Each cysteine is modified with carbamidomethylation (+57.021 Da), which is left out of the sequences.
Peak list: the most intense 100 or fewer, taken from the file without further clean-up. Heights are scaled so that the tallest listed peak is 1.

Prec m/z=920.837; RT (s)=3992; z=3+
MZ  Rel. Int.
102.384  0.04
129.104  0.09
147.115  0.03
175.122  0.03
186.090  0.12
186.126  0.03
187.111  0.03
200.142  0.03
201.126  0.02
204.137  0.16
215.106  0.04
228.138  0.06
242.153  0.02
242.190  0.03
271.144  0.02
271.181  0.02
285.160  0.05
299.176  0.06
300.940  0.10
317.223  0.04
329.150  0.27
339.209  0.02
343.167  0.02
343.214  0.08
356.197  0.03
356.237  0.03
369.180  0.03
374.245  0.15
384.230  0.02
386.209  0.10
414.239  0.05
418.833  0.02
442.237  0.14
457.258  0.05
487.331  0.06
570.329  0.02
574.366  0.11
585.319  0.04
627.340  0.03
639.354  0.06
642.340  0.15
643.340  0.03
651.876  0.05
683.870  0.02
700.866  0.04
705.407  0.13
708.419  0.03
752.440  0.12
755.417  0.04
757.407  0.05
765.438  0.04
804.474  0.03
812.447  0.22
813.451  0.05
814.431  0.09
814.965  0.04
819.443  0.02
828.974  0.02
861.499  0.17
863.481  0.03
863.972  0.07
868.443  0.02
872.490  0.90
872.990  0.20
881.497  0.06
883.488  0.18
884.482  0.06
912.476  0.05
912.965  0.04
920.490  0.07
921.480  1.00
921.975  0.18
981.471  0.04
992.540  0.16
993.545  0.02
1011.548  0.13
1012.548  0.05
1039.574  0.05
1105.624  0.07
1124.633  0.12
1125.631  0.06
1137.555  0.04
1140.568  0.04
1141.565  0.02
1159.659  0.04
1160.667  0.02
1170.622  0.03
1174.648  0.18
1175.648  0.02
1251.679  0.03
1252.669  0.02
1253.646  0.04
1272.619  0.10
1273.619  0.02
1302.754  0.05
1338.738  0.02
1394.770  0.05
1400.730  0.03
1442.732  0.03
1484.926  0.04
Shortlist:
  ANISPESVDQVILGNVLQAGLGQNPAR | firm
Modifications: none; Molecular formula: C118H198N36O40; Monoisotopic mass: 2759.4566 Da; Protein match: acetyl-CoA C-acetyltransferase (mevB, A0A1D2KQ86); Location: 41-67
Peak annotations: 812.447: y8; 883.488: y9; 642.340: y6; 442.237: int VDQV; 1011.548: y10; 186.090: b2; 1124.633: y11; 386.209: b4; 343.214: y3; 299.176: b3; 228.138: int GLG; 1125.631: y11 13C; 457.258: y4; 813.451: y8 13C; 1394.770: y14; 1012.548: y10 13C; 285.160: int LGN; 585.319: y5; 1140.568: b11; 1253.646: b12; 175.122: y1; 643.340: y6 13C; 356.197: int GLGQ; 369.180: b4-NH3; 384.230: int LGNV; 242.153: int AGL; 1141.565: b11 13C; 343.167: int VDQ; 271.181: a3; 271.144: int GNV

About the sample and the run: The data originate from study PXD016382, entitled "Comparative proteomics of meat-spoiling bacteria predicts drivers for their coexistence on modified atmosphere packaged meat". Enzyme: trypsin. Note that the data were acquired on Q Exactive HF-X with HCD fragmentation.